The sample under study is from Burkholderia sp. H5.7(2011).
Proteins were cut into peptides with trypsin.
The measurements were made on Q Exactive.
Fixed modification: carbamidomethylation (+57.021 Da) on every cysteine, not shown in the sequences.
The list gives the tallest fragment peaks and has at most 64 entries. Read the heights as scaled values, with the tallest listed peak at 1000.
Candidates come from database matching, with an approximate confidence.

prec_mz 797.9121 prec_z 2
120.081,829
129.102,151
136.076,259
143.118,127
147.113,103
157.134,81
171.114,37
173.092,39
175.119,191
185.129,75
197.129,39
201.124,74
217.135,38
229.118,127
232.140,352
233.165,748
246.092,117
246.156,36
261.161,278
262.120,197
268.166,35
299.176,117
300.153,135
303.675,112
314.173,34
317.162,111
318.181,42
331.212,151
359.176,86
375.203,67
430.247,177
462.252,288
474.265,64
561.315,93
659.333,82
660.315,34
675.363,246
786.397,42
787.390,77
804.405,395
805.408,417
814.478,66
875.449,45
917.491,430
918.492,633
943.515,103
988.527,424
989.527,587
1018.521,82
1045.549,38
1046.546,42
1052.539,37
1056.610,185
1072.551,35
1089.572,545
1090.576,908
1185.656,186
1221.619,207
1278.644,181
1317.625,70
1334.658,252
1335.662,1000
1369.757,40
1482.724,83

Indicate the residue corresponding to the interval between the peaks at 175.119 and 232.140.
Gap 57.021: glycine (G), residue mass 57.021.

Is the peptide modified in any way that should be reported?
No modification to report.

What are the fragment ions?
y1 +R 175.119, y2 +G 232.140, y3 +V 331.212, y4 +M 462.252, y5 +V 561.315, y6 +N 675.363, y7 +E 804.405, y8 +L 917.491, y9 +A 988.527, y10 +T 1089.572, y13 +GGM 1334.658, b2 +LF 261.161, b3 +G 318.181, b4 +G 375.203, y7-H2O 786.397, y7-NH3 787.390, y10-NH3 1072.551, y13-NH3 1317.625, b7-H2O 660.315, a2 233.165, internal AL-CO 157.134, internal TA 173.092, internal AL 185.129, internal GGM 246.092, internal FGG 262.120, internal ALE 314.173, immonium F 120.081

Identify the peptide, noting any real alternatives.
LFGGMTALENVMVGR
Probability correct: 99%
Lower-ranked matches: none close

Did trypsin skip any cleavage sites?
Zero.